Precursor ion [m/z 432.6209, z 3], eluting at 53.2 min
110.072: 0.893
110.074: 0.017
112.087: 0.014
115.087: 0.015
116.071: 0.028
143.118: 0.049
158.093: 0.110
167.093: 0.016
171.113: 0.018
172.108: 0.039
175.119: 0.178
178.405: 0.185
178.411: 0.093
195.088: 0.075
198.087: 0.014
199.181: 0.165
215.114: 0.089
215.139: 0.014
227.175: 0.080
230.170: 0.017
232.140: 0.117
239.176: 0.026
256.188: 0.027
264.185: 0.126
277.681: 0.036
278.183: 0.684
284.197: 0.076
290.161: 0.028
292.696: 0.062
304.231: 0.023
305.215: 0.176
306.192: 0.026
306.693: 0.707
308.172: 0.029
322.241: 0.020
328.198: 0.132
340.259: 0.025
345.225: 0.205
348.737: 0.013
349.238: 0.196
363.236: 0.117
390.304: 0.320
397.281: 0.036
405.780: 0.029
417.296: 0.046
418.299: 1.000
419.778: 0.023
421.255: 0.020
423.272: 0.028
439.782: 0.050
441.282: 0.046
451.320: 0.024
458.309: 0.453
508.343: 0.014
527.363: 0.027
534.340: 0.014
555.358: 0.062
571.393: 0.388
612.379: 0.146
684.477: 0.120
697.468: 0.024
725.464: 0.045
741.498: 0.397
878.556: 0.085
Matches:
  [+304.2071]-IHGLILLGR: 0.99
Modifications: a TMTpro tag on the N-terminus | Elemental formula: C54[13C]7H107N15[15N]2O13 | Calculated mass: 1294.8410 Da | Precursor error: -0.1 ppm | Explained intensity: 86% | Bond coverage: 8 of 8 | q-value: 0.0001 | Source protein: E3 ubiquitin-protein ligase HERC2 (HERC2, O95714) | Residues: 2904-2912 | Order not shown by the fragments: none
What each peak is:
- 418.299: b1
- 110.072: imm(H)
- 306.693: b3 2+
- 278.183: b2 2+
- 458.309: y4
- 741.498: y7
- 571.393: y5
- 390.304: a1
- 345.225: y3
- 175.119: y1
- 305.215: intact tag
- 199.181: internal-LI-CO
- 612.379: b3
- 328.198: y3-NH3
- 684.477: y6
- 232.140: y2
- 363.236: b4 2+
- 158.093: y1-NH3
- 215.114: y2-NH3
- 878.556: y8
- 227.175: internal-LI
- 284.197: internal-GLI
- 195.088: internal-HG
- 555.358: b2
- 439.782: y8 2+
- 143.118: internal-GL-CO
- 441.282: y4-NH3
- 725.464: b4
- 397.281: internal-GLIL
- 308.172: internal-HGL
- 527.363: a2
- 340.259: internal-LIL
- 697.468: a4
- 419.778: b5 2+
- 421.255: internal-HGLI
- 171.113: internal-GL
- 167.093: internal-HG-CO
- 112.087: imm(R-NH3)

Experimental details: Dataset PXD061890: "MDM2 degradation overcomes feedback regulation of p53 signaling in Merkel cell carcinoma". organism=Homo sapiens. Digest: trypsin. Fragment spectra were generated by HCD and measured on Orbitrap Fusion Lumos.